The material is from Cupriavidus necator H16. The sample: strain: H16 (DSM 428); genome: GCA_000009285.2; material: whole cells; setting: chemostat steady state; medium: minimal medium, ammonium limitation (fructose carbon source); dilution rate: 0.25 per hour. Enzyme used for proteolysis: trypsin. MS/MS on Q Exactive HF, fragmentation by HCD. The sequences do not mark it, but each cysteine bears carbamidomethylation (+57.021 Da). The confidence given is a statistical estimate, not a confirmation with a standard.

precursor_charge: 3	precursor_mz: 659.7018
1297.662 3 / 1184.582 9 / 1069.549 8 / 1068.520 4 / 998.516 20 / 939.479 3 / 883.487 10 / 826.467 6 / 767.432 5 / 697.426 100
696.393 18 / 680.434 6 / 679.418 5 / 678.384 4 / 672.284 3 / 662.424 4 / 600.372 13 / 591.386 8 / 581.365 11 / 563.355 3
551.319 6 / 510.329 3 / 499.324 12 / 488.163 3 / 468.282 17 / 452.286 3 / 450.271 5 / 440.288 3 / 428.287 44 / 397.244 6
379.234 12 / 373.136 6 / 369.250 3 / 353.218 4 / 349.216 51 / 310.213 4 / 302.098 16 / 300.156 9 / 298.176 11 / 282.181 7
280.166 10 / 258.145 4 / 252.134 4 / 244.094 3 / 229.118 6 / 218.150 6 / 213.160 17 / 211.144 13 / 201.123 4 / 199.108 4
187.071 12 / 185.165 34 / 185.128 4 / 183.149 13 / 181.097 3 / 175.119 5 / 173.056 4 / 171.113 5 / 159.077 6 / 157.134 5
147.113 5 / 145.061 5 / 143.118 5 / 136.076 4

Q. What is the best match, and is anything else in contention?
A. VLPLSVALDAN(+0.98)GEPTAPLAK (near certain, 98%)

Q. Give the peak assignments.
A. 697.426 y7, 349.216 y7(2+), 428.287 y4, 185.165 a2, 998.516 y10, 468.282 int. PLSVA, 213.160 b2, 302.098 int. DAN(+0.98), 211.144 int. LP, 600.372 y6, 183.149 int. LP-CO, 499.324 y5, 187.071 int. DA, 298.176 int. PLS, 581.365 int. PLSVAL, 280.166 int. PLS-H2O, 883.487 y9, 300.156 int. ALD, 1184.582 y12, 591.386 b6-H2O, 1069.549 y11, 282.181 int. APL, 397.244 int. PLSV, 229.118 int. LD, 680.434 b7, 551.319 int. PTAPLA, 218.150 y2, 826.467 y8, 159.077 int. DA-CO, 373.136 int. AN(+0.98)GE, 157.134 int. AL-CO, 147.113 y1, 145.061 int. N(+0.98)G-CO, 171.113 int. VA, 679.418 y7-H2O, 143.118 int. VA-CO, 258.145 int. SVA, 310.213 b3, 173.056 int. N(+0.98)G, 185.128 int. AL, 353.218 int. APLA, 201.123 y2-NH3, 662.424 b7-H2O, 199.108 int. PT, 1297.662 y13, 181.097 int. PT-H2O, 244.094 int. AN(+0.98)G, 510.329 b5

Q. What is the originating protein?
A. Glycine--tRNA ligase beta subunit (glyS, Q0KEA0), residues 79 to 98.

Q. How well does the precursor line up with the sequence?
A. +0.3 ppm, based on a calculated m/z of 659.7016.